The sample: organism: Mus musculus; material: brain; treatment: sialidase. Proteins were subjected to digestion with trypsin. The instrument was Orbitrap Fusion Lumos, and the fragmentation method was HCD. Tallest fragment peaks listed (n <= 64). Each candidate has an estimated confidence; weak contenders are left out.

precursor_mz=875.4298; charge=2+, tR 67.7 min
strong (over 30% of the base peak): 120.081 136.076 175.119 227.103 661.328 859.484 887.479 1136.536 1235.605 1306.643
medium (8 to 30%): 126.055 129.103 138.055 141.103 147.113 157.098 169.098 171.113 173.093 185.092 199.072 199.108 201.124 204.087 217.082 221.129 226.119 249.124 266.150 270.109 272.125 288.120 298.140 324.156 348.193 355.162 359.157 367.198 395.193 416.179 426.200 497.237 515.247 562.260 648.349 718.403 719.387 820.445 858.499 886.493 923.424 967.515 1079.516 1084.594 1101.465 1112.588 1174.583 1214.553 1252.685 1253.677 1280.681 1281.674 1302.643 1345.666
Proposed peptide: GVDTAAVGGVFDVSNADR
Probability correct: 0.99
Competing matches: n/a
Molecular formula: C73H116N22O28; Theoretical neutral mass: 1748.8329 Da; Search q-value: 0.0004; Stretches of unproven order: G1-V2, T4-A5, G9-V10, F11-D12, S14-D17
Annotated peaks:
| m/z | ion |
|---|---|
| 1136.536 | y11 |
| 175.119 | y1 |
| 1235.605 | y12 |
| 120.081 | immonium F |
| 661.328 | y6 |
| 1306.643 | y13 |
| 129.103 | a2 |
| 1079.516 | y10 |
| 923.424 | y8 |
| 270.109 | int(DTA-H2O) |
| 497.237 | b6-H2O |
| 515.247 | b6 |
| 157.098 | b2 |
| 288.120 | int(DTA) |
| 272.125 | b3 |
| 416.179 | int(DVSN) |
| 426.200 | b5-H2O |
| 359.157 | int(DTAA) |
| 355.162 | b4-H2O |
| 562.260 | y5 |